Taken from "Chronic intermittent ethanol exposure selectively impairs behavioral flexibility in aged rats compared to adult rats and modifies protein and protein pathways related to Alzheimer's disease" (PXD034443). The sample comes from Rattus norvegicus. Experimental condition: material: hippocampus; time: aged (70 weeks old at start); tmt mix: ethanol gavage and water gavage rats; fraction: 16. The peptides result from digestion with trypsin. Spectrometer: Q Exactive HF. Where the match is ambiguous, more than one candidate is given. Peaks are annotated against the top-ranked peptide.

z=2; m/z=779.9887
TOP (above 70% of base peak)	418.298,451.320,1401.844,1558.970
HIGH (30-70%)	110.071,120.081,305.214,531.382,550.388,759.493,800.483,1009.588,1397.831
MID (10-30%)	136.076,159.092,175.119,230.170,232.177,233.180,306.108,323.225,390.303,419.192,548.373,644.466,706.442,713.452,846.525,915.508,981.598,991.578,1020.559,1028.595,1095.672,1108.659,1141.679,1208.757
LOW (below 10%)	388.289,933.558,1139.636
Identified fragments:
451.32: y1 +K[TMTpro]
550.39: y2 +V
713.45: y3 +Y
800.48: y4 +S
915.51: y5 +D
1028.60: y6 +L
1141.68: y7 +L
418.30: b1 +[TMTpro]-L
531.38: b2 +L
644.47: b3 +L
759.49: b4 +D
846.53: b5 +S
1009.59: b6 +Y
1108.66: b7 +V
991.58: b6-H2O
390.30: a1
981.60: a6
1558.97: prec
136.08: Imm-Y
305.21: cleaved tag
Top candidate: [TMTpro]-LLLDSYVK[TMTpro]
Probability: 0.99
PTMs: a TMTpro tag on the N-terminus and a TMTpro tag on K8 | Molecular formula: C61[13C]14H125N11[15N]4O19 | Calculated mass: 1557.9627 Da | Mass error: +0.1 ppm | Share of listed intensity explained: 58% | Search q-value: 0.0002 | Residues the ladder does not order: none